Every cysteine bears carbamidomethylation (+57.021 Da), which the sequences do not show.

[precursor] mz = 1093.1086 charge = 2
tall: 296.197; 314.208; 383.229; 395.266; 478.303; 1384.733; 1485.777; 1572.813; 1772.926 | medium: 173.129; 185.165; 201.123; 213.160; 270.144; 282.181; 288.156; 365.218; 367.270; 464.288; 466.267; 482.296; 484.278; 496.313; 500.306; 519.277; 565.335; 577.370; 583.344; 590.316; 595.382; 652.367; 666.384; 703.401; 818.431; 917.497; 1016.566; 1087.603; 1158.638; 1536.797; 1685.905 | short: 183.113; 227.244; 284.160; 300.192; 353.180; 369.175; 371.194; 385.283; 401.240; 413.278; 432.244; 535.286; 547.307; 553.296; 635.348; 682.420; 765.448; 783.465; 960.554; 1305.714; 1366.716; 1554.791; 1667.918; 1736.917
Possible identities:
1. LVTVSISTPEAAVVDLASGEVK [0.90]
Mods: none
Calculated monoisotopic mass: 2184.1889 Da
Precursor error: +6.3 ppm
Explained intensity: 73%
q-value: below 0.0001
Species: Paracoccus denitrificans
Measured neutral mass: 2184.203 Da
Residues the ladder does not order: L1-V2, P9-E10, G19-K22
Assigned peaks:
- int. VT-CO, 173.129
- int. VT-H2O, 183.113
- a2, 185.165
- int. VT, 201.123
- b2, 213.160
- int. TVS-H2O, 270.144
- int. VTV-H2O, 282.181
- int. TVS, 288.156
- b3-H2O, 296.197
- int. VTV, 300.192
- b3, 314.208
- int. EAAV, 371.194
- a4, 385.283
- b4-H2O, 395.266
- int. TVSI, 401.240
- b4, 413.278
- y4, 432.244
- b5-H2O, 482.296
- b5, 500.306
- y5, 519.277
- y6, 590.316
- b6-H2O, 595.382
- y13-H2O++, 635.348
- b7-H2O, 682.420
- y7, 703.401
- b8-H2O, 783.465
- y8, 818.431
- y9, 917.497
- y10, 1016.566
- y11, 1087.603
- y12, 1158.638
- y14-H2O, 1366.716
- y14, 1384.733
- y15, 1485.777
- y16-H2O, 1554.791
- y16, 1572.813
- y17, 1685.905
- y18, 1772.926

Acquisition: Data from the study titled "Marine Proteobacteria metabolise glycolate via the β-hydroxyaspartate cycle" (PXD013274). Origin (species): Paracoccus denitrificans PD1222. Conditions of this sample: strain: PD1222; material: cells; time: mid-exponential phase; extract: SDS lysate, tryptic peptides (SP3). Digestion enzyme: trypsin. Spectrometer: Q Exactive.